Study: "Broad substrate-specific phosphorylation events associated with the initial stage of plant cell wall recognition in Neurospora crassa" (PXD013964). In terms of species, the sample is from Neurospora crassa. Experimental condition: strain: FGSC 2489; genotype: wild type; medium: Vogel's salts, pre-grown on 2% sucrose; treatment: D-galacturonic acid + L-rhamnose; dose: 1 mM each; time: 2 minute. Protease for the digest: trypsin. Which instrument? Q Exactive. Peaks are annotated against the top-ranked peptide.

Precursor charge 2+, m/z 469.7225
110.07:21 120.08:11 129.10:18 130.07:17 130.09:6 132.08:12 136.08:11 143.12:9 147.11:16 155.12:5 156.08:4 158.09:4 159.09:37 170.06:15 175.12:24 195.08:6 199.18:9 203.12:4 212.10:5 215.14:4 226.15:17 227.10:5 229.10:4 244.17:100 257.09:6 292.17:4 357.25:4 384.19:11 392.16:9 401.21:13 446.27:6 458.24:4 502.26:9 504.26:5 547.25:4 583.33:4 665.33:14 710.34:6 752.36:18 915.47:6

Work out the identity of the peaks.
y1 = 175.12; y3 = 401.21; y4 = 502.26; y5 = 665.33; y6 = 752.36; y1-NH3 = 158.09; y3-NH3 = 384.19; imm Y = 136.08; imm W = 159.09

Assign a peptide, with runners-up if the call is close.
WSYTPER
Match confidence: 99%
Runners-up: -

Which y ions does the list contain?
y1, y3, y4, y5 and y6.

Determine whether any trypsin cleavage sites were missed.
No missed sites.